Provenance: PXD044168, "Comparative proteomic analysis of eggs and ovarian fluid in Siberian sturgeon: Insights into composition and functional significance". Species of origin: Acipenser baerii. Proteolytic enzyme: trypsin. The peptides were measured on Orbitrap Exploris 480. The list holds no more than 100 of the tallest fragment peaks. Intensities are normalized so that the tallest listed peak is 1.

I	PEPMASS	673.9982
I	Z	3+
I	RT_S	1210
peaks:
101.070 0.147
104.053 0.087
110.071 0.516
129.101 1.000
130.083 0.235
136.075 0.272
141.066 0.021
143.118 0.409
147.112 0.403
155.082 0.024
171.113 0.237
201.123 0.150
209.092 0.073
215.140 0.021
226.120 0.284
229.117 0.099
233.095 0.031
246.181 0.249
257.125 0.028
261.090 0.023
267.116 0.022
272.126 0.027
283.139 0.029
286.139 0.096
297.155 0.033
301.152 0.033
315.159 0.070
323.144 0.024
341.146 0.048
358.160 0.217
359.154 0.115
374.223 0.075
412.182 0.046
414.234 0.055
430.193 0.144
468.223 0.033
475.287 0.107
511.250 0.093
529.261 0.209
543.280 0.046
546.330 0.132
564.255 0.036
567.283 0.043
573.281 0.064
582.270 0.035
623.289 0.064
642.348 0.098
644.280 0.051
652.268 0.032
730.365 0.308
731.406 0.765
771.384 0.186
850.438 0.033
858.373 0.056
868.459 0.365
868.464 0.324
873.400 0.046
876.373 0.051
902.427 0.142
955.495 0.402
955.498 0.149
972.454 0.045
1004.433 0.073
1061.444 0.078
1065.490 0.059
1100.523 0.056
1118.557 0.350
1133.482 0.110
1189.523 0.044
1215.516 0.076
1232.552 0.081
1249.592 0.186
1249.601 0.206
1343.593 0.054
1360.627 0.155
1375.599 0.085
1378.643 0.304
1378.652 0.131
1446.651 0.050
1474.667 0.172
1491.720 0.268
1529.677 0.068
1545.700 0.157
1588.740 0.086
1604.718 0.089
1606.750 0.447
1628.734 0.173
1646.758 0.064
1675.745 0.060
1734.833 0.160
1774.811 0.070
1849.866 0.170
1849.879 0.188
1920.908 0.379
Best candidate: VADKDIEMYSHGQATQVK 0.99
Mods: none | Backbone bonds with an ion: 16 of 17 | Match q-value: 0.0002 | Protein match: Guanylate cyclase (EOD39_8564, A0A662YZ26) | Measured neutral mass: 2018.973 Da | Order taken from the database: G12-Q13
Peaks accounted for:
129.10: y(1)-H2O
731.41: y(7)
110.07: imm(H)
1606.75: y(14)
143.12: a(2)
147.11: y(1)
955.50: y(9)
1920.91: y(17)
1118.56: y(10)
868.46: y(8)
1378.64: y(12)
136.08: imm(Y)
1491.72: y(13)
246.18: y(2)
171.11: b(2)
358.16: int(DIE)
529.26: b(5)
1249.60: y(11)
1849.88: y(16)
771.38: b(7)
1628.73: b(15)-H2O
1474.67: b(13)
1734.83: y(15)
1545.70: b(14)
1360.63: y(12)-H2O
201.12: int(DI-CO)
101.07: imm(Q)
430.19: int(ADKD)
902.43: b(8)
359.15: int(DKD)
475.29: y(4)
229.12: int(DI)
642.35: b(6)
286.14: b(3)
511.25: b(5)-H2O
104.05: imm(M)
1588.74: y(14)-H2O
1774.81: b(16)
1646.76: b(15)
1065.49: b(9)
414.23: b(4)
301.15: int(QAT)
233.10: int(EM-CO)
283.14: int(QAT-H2O)
257.13: int(GQA)
323.14: int(HGQ)
261.09: int(EM)